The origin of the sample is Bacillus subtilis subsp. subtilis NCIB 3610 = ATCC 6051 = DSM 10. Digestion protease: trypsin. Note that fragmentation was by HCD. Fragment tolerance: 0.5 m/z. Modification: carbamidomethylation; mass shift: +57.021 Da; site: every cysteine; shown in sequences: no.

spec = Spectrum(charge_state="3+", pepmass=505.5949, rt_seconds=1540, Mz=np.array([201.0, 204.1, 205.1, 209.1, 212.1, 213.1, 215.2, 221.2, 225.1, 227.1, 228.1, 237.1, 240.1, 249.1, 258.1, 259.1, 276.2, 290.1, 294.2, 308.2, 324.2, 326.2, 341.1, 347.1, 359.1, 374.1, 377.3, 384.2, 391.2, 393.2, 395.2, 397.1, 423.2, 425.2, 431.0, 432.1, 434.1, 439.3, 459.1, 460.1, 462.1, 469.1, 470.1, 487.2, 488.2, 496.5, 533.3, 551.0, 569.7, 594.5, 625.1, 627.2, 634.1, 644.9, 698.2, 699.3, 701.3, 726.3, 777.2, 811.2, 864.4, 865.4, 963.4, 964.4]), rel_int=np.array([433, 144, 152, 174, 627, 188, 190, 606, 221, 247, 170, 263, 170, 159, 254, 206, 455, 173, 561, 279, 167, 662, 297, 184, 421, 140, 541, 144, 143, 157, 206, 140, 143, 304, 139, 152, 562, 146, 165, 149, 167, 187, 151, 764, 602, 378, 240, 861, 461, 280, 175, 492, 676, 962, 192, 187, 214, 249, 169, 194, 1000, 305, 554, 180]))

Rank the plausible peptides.
1) LITSHVSDEVSAEK (prob. 99%)

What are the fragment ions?
y2 276.2, y3 347.1, y4 434.1, y5 533.3, y7 777.2, y8 864.4, y9 963.4, y10^2 551.0, y11^2 594.5, y12^2 644.9, y13^2 701.3, b2 227.1, b6^2 326.2, y8 13C 865.4, y9 13C 964.4

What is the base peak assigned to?
m/z 864.4: y8, the last 8 residues (SDEVSAEK), charge 1+.

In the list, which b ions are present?
b2 and b6.